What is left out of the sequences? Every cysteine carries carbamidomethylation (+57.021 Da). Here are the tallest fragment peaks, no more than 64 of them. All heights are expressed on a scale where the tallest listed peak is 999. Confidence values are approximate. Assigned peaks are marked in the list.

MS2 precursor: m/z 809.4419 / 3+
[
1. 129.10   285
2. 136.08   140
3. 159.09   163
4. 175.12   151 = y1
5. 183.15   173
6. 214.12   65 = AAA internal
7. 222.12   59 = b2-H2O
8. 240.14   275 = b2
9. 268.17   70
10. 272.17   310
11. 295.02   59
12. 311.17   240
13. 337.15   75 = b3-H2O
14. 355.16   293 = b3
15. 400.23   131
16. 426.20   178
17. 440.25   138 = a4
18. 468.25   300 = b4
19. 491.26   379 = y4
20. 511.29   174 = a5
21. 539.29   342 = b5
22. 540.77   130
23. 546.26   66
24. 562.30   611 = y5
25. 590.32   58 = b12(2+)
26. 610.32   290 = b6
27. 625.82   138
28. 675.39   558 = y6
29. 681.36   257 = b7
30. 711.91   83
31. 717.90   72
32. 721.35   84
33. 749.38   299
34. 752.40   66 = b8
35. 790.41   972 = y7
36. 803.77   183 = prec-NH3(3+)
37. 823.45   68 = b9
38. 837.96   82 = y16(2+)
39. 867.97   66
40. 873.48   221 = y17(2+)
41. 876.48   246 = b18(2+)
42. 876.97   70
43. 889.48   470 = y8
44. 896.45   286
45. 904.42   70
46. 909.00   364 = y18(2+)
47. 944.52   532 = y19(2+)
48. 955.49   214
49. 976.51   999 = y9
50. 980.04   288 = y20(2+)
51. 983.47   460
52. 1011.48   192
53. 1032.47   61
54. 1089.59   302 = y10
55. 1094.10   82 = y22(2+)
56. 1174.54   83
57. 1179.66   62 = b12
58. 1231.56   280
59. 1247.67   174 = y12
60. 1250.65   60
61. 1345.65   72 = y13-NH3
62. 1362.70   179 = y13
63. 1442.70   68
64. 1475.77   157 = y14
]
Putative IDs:
- (pyro)-QKDLAAAAAKLDGTLSVDLASTQR (confidence 0.99)
Residues whose order the peaks leave open: Q1-K2, G13-T14, S21-Q23

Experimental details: Source organism: Homo sapiens. Digestion of the proteins employed trypsin. Fragmentation method: HCD.